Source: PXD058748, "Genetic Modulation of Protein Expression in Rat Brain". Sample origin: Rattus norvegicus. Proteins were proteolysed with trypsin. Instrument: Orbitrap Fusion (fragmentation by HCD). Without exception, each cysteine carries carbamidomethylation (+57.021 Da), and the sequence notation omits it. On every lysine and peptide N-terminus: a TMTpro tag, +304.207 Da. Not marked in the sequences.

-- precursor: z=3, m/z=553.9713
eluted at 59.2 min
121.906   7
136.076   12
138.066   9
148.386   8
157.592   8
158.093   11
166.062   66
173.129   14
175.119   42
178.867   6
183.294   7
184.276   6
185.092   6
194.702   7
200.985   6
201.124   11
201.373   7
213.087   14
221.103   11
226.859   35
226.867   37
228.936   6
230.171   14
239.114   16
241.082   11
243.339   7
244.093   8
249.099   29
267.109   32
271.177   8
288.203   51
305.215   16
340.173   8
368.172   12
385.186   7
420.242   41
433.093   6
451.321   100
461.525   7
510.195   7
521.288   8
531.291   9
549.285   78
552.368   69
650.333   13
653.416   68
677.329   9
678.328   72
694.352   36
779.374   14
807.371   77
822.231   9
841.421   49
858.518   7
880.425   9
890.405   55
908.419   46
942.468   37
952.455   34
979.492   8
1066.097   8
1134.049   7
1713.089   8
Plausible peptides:
#1 DEEETVTTK (prob. 0.99)
Modifications: only the fixed ones | Elemental formula: C58[13C]14H120N12[15N]4O27 | Explained intensity: 48%
Annotated peaks: internal TV-CO (173.129), internal TV (201.124), intact tag (305.215), b1 (420.242), y1 (451.321), a2 (521.288), b2 (549.285), y2 (552.368), a3 (650.333), y3 (653.416), b3 (678.328), a4 (779.374), b4 (807.371), a5 (880.425), b5-H2O (890.405), b5 (908.419)